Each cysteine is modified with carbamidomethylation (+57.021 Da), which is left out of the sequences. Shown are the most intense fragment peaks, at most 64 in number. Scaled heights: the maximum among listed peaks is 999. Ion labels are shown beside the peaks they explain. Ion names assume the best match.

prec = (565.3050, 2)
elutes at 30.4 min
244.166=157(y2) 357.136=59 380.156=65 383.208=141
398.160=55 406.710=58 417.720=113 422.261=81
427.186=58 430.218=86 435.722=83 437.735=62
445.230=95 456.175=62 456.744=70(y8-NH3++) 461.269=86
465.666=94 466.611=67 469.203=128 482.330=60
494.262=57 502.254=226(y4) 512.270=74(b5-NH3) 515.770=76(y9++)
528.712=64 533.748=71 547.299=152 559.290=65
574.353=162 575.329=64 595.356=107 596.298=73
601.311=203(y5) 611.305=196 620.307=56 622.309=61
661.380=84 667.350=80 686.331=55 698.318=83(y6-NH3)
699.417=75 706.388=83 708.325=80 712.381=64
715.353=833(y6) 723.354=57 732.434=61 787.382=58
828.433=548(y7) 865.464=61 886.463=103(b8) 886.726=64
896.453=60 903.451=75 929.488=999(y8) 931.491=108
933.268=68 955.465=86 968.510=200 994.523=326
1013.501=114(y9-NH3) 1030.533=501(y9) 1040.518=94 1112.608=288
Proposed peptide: VTTLNVEEPK (very strong, 99%)
Measured neutral mass: 1128.595 Da

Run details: The protease here was trypsin. Spectra from timsTOF Pro.